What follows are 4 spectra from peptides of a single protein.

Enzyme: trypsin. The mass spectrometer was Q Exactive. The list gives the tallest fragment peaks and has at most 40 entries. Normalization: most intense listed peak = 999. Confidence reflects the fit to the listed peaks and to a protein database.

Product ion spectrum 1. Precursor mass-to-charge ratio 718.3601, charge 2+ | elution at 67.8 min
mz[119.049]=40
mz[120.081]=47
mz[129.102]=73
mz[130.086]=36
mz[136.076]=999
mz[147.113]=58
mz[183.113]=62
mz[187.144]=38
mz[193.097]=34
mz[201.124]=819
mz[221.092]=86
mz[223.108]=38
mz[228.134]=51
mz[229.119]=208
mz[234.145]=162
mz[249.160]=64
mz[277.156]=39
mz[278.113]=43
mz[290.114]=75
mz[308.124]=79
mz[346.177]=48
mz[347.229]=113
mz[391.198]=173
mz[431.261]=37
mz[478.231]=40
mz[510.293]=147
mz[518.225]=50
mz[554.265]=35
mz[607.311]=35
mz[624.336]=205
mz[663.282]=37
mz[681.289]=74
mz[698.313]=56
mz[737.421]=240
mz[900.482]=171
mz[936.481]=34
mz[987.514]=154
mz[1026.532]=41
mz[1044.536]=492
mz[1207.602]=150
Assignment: DLYGSYLNYLSK
Estimated probability: 99%
Peak assignments:
129.10  y1-H2O
130.09  y1-NH3
136.08  immonium Y
147.11  y1
193.10  internal YG-CO
201.12  a2
221.09  internal YG
228.13  internal LN
229.12  b2
234.15  y2
249.16  internal LY-CO
277.16  internal LY
278.11  internal NY
290.11  internal YGS-H2O
308.12  internal YGS
347.23  y3
391.20  internal YLN
478.23  internal SYLN
510.29  y4
518.23  b5-H2O
554.27  internal YLNY
607.31  y5-NH3
624.34  y5
681.29  b6-H2O
737.42  y6
900.48  y7
987.51  y8
1026.53  y9-H2O
1044.54  y9
1207.60  y10

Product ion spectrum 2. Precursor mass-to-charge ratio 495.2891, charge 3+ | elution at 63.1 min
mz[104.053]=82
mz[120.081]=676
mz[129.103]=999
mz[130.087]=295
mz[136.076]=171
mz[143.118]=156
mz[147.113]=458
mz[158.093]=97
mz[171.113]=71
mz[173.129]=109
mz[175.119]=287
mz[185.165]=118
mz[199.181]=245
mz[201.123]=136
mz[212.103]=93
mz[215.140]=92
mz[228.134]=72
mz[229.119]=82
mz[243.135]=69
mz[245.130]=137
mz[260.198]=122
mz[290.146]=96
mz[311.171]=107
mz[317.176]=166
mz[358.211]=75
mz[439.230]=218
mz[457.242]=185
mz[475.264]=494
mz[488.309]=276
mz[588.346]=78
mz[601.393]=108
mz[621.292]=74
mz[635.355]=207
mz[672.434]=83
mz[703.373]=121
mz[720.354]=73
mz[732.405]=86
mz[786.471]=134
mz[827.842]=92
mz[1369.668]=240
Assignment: QTVQLQNAIDLLK
Estimated probability: 99%
Peak assignments:
129.10  y1-H2O
130.09  y1-NH3
147.11  y1
212.10  b2-H2O
260.20  y2
311.17  b3-H2O
439.23  b4-H2O
457.24  b4
488.31  y4
601.39  y5
672.43  y6
786.47  y7

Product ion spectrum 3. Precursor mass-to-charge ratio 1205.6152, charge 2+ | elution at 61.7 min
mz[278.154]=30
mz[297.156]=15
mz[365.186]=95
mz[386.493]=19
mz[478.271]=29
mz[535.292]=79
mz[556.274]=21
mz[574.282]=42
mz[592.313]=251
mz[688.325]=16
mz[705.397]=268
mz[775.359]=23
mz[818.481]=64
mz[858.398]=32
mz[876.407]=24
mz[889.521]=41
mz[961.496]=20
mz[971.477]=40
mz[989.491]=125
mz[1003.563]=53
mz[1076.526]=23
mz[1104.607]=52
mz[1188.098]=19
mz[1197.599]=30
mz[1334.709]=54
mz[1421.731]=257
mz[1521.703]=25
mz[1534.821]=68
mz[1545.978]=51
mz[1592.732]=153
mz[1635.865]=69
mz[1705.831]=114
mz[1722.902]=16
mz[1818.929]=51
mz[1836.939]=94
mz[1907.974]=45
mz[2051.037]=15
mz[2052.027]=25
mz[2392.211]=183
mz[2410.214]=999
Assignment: KTEGSAGGSTISETTNAILGGLSMK
Estimated probability: 99%
Peak assignments:
278.15  y2
365.19  y3
478.27  y4
535.29  y5
556.27  b6-H2O
574.28  b6
592.31  y6
688.33  b8
705.40  y7
775.36  b9
818.48  y8
858.40  b10-H2O
876.41  b10
889.52  y9
961.50  a11
971.48  b11-H2O
989.49  b11
1003.56  y10
1076.53  b12
1104.61  y11
1334.71  y13
1421.73  y14
1521.70  b16
1534.82  y15
1592.73  b17
1635.87  y16
1705.83  b18
1722.90  y17
1818.93  b19
1836.94  y19
1907.97  y20
2052.03  y22
2410.21  prec

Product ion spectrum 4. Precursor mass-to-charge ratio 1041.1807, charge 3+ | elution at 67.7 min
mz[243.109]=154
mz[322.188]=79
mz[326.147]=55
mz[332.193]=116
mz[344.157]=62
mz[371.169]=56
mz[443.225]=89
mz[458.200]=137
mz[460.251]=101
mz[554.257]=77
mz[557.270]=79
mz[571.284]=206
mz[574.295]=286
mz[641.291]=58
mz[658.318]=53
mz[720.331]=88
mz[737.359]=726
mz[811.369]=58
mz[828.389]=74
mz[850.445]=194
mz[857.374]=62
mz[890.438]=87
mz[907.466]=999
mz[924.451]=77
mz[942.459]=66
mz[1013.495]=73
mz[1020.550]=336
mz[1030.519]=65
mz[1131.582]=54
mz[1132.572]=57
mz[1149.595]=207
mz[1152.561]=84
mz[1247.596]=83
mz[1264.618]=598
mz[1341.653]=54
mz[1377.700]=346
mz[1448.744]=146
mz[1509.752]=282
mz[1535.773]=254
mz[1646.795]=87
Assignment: NTQNLSSTLAWNQQSAIDELGIYNQNAK
Estimated probability: 99%
Peak assignments:
243.11  internal QN
326.15  b3-H2O
332.19  y3
344.16  b3
371.17  internal NQQ
443.23  y4-NH3
458.20  b4
460.25  y4
554.26  b5-NH3
557.27  y5-NH3
571.28  b5
574.30  y5
641.29  b6-NH3
658.32  b6
720.33  y6-NH3
737.36  y6
828.39  b8-H2O
850.45  y7
890.44  y8-NH3
907.47  y8
942.46  b9-NH3
1013.50  b10-NH3
1020.55  y9
1030.52  b10
1131.58  y10-H2O
1132.57  y10-NH3
1149.60  y10
1247.60  y11-NH3
1264.62  y11
1377.70  y12
1448.74  y13
1535.77  y14
1646.80  y15-NH3

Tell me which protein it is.
S46 family peptidase (FUT82_12200, A0A0B7GRI3, Treponema phagedenis).

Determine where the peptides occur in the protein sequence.
DLYGSYLNYLSK (175-186), KTEGSAGGSTISETTNAILGGLSMK (314-338), QTVQLQNAIDLLK (379-391), NTQNLSSTLAWNQQSAIDELGIYNQNAK (405-432).

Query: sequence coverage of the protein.
A total of 78 of 489 residues (16%).